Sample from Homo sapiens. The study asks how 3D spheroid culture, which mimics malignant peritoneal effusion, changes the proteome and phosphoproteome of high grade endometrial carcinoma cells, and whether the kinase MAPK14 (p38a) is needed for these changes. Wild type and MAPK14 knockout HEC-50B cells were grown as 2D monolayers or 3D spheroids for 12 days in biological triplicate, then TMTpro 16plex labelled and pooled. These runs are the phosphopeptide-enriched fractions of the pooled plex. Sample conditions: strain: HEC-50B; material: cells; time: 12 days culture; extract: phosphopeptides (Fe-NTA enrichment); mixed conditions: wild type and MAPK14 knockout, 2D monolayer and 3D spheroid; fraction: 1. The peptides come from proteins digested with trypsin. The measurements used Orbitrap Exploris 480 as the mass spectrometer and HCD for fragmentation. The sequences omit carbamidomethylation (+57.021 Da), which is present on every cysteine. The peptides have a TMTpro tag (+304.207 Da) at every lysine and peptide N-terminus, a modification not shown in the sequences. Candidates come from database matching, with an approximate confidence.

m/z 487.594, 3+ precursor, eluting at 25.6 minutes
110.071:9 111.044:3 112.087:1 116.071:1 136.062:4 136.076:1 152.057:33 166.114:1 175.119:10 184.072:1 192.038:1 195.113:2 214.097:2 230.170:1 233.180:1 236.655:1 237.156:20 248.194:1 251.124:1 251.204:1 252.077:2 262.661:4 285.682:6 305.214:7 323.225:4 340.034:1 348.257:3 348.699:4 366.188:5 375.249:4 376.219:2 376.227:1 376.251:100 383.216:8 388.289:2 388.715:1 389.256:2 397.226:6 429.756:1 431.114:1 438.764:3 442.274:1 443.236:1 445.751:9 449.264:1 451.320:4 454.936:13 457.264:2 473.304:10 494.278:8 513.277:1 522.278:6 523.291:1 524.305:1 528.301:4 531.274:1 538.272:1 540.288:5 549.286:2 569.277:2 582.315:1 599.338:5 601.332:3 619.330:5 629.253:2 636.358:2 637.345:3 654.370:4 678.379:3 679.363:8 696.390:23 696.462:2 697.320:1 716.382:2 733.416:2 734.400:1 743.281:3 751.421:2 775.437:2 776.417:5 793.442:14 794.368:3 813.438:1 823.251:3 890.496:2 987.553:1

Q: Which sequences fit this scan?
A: APPPPAAGS(ph)RR (prob. 99%)

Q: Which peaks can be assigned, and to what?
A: 175.119 y1; 166.114 y2^2; 697.320 y6; 794.368 y7; 376.251 b1; 473.304 b2; 457.264 y4-H3PO4; 528.301 y5-H3PO4; 599.338 y6-H3PO4; 696.390 y7-H3PO4; 348.699 y7-H3PO4^2; 793.442 y8-H3PO4; 397.226 y8-H3PO4^2; 890.496 y9-H3PO4; 445.751 y9-H3PO4^2; 987.553 y10-H3PO4; 494.278 y10-H3PO4^2; 348.257 a1; 454.936 p-H3PO4^3; 195.113 internal-PP; 112.087 imm. R-NH3; 305.214 intact tag

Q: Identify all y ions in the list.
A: y1, y2, y6 and y7.

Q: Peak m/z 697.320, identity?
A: m/z 697.320 represents y6, namely the last 6 residues (AAGSRR), charge 1+.

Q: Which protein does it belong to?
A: Transmembrane protein 238 (TMEM238, C9JI98), residues 146 to 156.

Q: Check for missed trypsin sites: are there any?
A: No cut occurred after R10, so the count is 1.